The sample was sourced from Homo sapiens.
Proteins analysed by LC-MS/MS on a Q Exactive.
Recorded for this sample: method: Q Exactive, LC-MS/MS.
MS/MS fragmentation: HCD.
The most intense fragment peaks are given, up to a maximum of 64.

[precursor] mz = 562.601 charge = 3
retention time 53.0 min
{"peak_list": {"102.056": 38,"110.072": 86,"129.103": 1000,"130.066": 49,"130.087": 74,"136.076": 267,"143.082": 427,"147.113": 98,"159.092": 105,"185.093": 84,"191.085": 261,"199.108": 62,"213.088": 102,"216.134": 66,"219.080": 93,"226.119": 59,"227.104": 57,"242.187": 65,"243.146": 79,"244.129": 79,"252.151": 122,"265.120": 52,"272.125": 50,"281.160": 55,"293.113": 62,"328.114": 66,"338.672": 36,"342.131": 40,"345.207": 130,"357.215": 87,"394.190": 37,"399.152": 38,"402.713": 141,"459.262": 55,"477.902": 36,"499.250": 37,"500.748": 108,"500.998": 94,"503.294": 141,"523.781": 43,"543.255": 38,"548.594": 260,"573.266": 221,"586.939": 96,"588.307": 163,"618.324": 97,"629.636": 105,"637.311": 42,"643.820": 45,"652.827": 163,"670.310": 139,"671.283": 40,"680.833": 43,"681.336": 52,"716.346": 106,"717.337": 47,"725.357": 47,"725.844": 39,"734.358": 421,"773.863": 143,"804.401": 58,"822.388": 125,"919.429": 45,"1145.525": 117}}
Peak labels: [(147.113, "y1 +K"), (503.294, "y4 +ERA"), (252.151, "y4^2+"), (618.324, "y5 +D"), (804.401, "y6 +W"), (919.429, "y7 +D"), (1145.525, "y9 +PE"), (573.266, "y9^2+"), (637.311, "y10^2+ +K"), (680.833, "y11^2+ +S"), (716.346, "y12^2+ +A"), (477.902, "y12^3+"), (773.863, "y13^2+ +D"), (129.103, "y1-H2O"), (130.087, "y1-NH3"), (243.146, "y4-H2O^2+"), (394.190, "y6-NH3^2+"), (227.104, "a2"), (342.131, "int. PED"), (102.056, "imm. E"), (159.092, "imm. W"), (681.336, "y11^2+ iso1")]
Proposed peptide: [Acetyl]-PDASKPEDWDERAK
How sure: secure, 99%
Formula: C72H108N20O27 | Calculated mass: 1684.7693 Da | Intensity explained: 38% | Backbone bonds with an ion: 10 of 13 | Protein match: Calreticulin (CALR, P27797) | Precursor neutral mass: 1684.781 Da | Residues whose order the peaks leave open: P6-E7, E11-A13